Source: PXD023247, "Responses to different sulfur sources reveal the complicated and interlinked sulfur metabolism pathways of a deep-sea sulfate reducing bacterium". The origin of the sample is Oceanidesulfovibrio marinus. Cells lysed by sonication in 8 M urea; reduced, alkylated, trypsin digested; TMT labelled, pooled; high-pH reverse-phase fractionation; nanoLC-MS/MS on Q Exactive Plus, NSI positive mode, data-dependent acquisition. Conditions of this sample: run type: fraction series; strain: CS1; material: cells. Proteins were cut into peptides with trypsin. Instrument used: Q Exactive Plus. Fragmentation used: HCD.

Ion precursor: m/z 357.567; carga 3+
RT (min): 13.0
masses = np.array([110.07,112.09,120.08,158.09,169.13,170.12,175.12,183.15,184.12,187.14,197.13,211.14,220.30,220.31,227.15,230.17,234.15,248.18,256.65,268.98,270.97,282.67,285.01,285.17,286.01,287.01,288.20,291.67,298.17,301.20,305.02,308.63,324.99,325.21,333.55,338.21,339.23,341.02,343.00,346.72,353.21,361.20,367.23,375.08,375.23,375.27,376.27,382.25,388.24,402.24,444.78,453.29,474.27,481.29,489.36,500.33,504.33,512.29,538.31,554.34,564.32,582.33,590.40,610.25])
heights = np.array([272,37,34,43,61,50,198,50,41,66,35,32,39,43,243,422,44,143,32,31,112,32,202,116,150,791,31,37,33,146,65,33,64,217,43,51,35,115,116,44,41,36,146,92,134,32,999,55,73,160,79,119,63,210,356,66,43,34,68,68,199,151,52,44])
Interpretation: AGRPVTLK[+229.1629], probability 0.98
Modified residues: a TMT 6/10/11-plex tag on K8 | Formula: C45[13C]4H88N13[15N]O12 | Calculated mass: 1069.6811 Da | Intensity explained: 38% | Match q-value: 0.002 | Observed mass: 1069.679 Da
Peak labels:
immonium R-NH3: 112.09
intact tag: 230.17
b6-H2O(2+): 282.67
b3: 285.17
b6(2+): 291.67
internal PVT: 298.17
y1: 376.27
a5: 453.29
b5: 481.29
y2: 489.36
y7(2+): 500.33
a6: 554.34
b6-H2O: 564.32
b6: 582.33
y3: 590.40